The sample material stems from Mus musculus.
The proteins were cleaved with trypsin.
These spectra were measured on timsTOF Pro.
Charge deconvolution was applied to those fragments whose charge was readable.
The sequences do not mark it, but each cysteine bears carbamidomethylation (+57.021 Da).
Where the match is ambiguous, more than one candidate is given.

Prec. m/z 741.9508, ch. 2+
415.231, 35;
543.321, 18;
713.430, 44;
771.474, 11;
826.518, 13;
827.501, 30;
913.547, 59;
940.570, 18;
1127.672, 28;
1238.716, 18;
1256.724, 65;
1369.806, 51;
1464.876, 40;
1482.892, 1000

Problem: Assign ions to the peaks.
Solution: [(415.231, "y4"), (543.321, "y5"), (713.430, "y7"), (826.518, "y8"), (913.547, "y9"), (1127.672, "y10"), (1256.724, "y11"), (1369.806, "y12"), (940.570, "b8"), (1238.716, "y11-H2O"), (1482.892, "prec")]

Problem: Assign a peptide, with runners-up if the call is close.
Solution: LLEK[hydroxyisobutyryl]SLGLKPGNK
How sure: 90%
Lower-ranked matches: -

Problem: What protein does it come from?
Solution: Eukaryotic translation elongation factor 1 epsilon-1 (Eef1e1, Q9D1M4), residues 9 to 21.

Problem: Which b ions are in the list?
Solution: b8.

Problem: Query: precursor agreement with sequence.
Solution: We calculate m/z 741.9481, so the error is +3.6 ppm.

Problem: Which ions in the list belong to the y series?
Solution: y4, y5, y7, y8, y9, y10, y11 and y12.